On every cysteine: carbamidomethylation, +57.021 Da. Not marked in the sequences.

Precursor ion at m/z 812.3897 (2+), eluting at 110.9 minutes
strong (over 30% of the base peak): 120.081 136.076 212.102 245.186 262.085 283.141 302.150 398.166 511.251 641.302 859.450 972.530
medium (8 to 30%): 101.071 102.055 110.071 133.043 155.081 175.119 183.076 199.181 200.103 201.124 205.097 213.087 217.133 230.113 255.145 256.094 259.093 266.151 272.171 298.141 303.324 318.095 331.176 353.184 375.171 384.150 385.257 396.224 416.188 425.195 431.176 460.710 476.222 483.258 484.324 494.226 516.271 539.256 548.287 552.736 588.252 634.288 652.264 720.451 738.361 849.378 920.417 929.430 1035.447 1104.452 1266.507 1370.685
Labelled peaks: 245.186 -> y2, 262.085 -> b2, 375.171 -> b3, 476.222 -> b4, 634.288 -> b6, 849.378 -> b8, 920.417 -> b9, 1035.447 -> b10, 1266.507 -> b12, 101.071 -> imm. Q, 133.043 -> imm. C(cam)
Ranking:
#1 NM[+15.9949]ITGTSQADCAILI 90%
Calculated monoisotopic mass: 1622.7644 Da | Bond coverage: 9 of 14 | Source protein: Elongation factor 1-alpha 1 (TEF1, P0CY35) | Residues: 101-115 | Organism: Candida albicans | Order taken from the database: N1-M2, G5-T6, S7-Q8, C11-A12

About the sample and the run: Digestion: trypsin. Ion dissociation was performed by HCD.